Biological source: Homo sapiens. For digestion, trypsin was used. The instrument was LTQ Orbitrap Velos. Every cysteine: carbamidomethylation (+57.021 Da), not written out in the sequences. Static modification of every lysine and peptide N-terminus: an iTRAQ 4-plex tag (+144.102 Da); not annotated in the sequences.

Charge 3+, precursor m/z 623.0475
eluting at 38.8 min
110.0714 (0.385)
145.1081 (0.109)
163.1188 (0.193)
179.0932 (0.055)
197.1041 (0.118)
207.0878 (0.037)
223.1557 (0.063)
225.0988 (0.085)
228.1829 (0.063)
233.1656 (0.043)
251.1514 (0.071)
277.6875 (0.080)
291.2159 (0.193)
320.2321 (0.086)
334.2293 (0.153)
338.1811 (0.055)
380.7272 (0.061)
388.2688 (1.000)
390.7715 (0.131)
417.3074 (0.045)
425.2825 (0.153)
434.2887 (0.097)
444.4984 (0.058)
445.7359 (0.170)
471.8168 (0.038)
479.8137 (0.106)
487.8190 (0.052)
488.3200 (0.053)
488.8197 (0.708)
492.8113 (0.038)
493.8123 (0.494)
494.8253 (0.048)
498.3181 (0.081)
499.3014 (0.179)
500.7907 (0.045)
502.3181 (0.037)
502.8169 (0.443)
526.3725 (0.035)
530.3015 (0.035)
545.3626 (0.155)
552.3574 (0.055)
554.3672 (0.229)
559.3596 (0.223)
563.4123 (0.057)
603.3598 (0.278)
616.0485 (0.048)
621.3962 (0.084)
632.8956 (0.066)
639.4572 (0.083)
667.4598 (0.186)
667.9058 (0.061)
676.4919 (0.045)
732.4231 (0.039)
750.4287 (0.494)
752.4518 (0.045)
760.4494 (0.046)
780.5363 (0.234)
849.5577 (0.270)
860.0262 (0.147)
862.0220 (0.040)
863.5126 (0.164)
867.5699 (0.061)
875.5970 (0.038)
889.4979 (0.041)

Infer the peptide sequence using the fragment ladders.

The precursor at m/z 623.0475 with charge 3+ has a neutral mass of 1866.121 Da.

Reading from the C-terminal end, the y series starts at water plus a proton (19.018):
y1 291.2159: +272.1981 = K(+144.10)
y2 388.2688: +97.0529 = P
y4 603.3598: +215.0910 = tentatively N + T, or Q + S, order unknown
y5 750.4287: +147.0689 = F
y6 863.5126: +113.0839 = L/I
Final y -> MH+: 1003.62 = a gap (residues unknown)

b series (read from the N-terminus; start 1.007, a proton):
b1 417.3074: +416.3001 = K(+144.10) with the terminal +144.10
b2 554.3672: +137.0598 = H
b4 780.5363: +226.1691 = tentatively L/I + L/I
b5 867.5699: +87.0336 = S

From b 867.5699, y 863.5126 and the neutral mass: 137.05 = H

These steps get as far as KH[gap 226.1691]SHLF[gap 215.0910]PK, leaving the gaps open. L = Leu or Ile.

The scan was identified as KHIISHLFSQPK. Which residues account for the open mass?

II accounts for the 226.1691 gap (calc. 226.168).
SQ accounts for the 215.0910 gap (calc. 215.091).
Its calculated mass is 1866.121 Da, and the precursor gives 1866.121.

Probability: 0.99
Annotation:
110.0714: imm(H)
145.1081: cleaved tag
197.1041: int SH-CO
207.0878: int SH-H2O
223.1557: int HI-CO
225.0988: int SH
251.1514: int HI
277.6875: b2 2+
291.2159: y1
334.2293: b3 2+
338.1811: int ISH
388.2688: y2
390.7715: b4 2+
417.3074: b1
425.2825: b5-H2O 2+
434.2887: b5 2+
493.8123: b6-H2O 2+
498.3181: y3-H2O
499.3014: y3-NH3
500.7907: y7 2+
502.8169: b6 2+
526.3725: a2
554.3672: b2
559.3596: b7 2+
603.3598: y4
632.8956: b8 2+
639.4572: a3
732.4231: y5-H2O
750.4287: y5
780.5363: b4
849.5577: b5-H2O
863.5126: y6
867.5699: b5